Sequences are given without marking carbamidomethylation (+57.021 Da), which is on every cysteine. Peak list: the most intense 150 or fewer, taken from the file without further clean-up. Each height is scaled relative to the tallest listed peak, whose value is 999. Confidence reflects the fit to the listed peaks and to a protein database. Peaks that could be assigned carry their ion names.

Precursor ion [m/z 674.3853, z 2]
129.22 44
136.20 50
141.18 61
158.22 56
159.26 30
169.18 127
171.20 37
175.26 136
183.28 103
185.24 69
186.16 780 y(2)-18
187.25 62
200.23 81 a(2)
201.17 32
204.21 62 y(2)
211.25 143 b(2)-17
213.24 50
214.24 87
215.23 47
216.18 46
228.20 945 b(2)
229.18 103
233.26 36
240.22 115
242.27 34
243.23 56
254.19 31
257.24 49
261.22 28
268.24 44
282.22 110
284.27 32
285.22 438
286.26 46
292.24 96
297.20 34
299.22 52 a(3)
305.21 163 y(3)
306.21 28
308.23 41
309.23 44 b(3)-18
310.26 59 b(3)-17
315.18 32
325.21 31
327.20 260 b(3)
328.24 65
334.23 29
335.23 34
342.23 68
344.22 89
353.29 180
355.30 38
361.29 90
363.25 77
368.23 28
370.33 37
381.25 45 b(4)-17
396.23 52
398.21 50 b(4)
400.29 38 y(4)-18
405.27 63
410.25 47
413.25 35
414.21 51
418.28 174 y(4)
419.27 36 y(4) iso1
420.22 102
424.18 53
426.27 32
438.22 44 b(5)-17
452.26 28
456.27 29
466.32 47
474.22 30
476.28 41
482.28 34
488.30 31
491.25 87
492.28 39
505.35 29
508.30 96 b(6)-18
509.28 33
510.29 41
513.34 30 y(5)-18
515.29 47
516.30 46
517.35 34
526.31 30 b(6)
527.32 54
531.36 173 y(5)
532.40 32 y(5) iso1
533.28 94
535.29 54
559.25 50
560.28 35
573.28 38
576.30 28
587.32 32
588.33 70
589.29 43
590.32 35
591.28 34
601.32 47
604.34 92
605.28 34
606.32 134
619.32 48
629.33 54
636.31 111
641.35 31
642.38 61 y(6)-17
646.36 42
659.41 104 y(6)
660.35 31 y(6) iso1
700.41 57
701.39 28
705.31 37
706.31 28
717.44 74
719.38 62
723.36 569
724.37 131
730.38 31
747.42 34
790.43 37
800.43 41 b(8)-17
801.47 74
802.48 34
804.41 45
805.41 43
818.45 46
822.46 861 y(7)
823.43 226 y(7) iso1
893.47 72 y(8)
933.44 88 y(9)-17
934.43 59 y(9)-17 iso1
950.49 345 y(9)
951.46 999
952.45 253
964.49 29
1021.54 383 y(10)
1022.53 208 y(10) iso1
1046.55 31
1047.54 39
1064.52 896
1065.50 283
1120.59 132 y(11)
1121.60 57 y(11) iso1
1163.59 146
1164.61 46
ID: LNVAGAYQLLTGK, 99%
Modifications: none; Chemical formula: C61H102N16O18; Precursor error: +0.2 ppm; Explained intensity: 39%; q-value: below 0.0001; From protein: Peptidase S8 and S53, subtilisin, kexin, sedolisin (Tery_2365, Q112I9); Measured neutral mass: 1346.756 Da

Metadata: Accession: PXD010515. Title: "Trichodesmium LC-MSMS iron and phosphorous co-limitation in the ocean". Biological source: Trichodesmium erythraeum IMS101. Sample details: strain: IMS101. The proteins had been digested by trypsin. The data come from Orbitrap Fusion. Fragments were measured at unit resolution, so match them within 0.5 m/z.